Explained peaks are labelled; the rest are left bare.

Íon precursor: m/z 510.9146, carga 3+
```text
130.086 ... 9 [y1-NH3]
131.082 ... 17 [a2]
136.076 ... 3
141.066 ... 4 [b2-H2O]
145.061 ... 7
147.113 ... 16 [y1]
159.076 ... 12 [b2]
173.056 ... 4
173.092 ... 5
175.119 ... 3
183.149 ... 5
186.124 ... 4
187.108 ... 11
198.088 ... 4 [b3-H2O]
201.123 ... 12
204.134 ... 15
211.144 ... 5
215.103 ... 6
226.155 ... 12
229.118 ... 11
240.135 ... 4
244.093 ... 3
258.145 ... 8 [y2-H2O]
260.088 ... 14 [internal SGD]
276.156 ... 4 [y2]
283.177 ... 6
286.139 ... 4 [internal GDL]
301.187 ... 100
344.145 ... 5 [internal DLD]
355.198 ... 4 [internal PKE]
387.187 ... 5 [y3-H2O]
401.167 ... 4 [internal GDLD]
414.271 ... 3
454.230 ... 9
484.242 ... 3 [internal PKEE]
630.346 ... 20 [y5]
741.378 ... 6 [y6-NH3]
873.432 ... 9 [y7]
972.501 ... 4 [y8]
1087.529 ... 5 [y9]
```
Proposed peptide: ASGDLDVDQPKEEK
Certainty: 0.99
Mods: none
Monoisotopic mass: 1529.7209 Da
Error: +0.7 ppm
Explained intensity: 41%
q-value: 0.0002
From protein: Latent-transforming growth factor beta-binding protein 1 (LTBP1, F6W6E8)
Residues: 1327-1340
Taxon: Equus caballus
Measured neutral mass: 1529.722 Da

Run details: This sample is of Equus caballus origin. Sample details: material: synovial fluid; health: osteochondrosis; extract: ProteoMiner low-abundance protein enrichment, on-bead tryptic digest. The proteins were cleaved with trypsin. Run on Q Exactive.